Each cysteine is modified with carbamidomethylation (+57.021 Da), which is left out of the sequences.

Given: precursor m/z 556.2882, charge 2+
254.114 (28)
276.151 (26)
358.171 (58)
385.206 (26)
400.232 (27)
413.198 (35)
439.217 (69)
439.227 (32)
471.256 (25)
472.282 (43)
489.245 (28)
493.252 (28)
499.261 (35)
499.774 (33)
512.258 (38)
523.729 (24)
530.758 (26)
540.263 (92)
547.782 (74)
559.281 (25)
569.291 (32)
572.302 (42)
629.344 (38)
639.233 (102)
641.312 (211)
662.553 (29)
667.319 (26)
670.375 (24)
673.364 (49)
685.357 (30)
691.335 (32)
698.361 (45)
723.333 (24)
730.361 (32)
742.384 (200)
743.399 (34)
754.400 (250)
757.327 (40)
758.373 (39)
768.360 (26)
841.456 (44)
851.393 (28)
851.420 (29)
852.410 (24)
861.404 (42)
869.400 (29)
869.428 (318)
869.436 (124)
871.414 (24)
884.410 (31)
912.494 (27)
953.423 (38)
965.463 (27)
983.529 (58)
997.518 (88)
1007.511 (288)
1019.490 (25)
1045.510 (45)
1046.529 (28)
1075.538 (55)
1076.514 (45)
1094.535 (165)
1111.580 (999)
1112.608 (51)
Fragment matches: y2 276.151 | b3 358.171 | y3 439.217 | b4 471.256 | y8++ 499.261 | y4 540.263 | b5 572.302 | y5 641.312 | y6 754.400 | y7-H2O 851.420 | y7 869.428 | b8 965.463 | y8 997.518
Sequences that fit:
- NKDITTYEK (99%)
Calculated monoisotopic mass: 1110.5557 Da
Backbone bonds with an ion: 8 of 8
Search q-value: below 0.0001
Measured neutral mass: 1110.562 Da
Order not shown by the fragments: none

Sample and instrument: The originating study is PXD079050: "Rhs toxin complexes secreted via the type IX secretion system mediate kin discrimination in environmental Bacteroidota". Derived from Chryseobacterium nematophagum. The study asks how Rhs toxin complexes (RtnA, RtnB, RtnC) of Chryseobacterium nematophagum are secreted and whether secretion depends on the type IX secretion system. Culture supernatant proteins (secretomes) from wild type and a T9SS mutant were compared by label-free proteomics, three replicates each. Sample details: material: culture supernatant (secreted proteins); time: overnight culture; extract: TCA precipitation. Proteins were subjected to digestion with trypsin. For these measurements the instrument was timsTOF HT.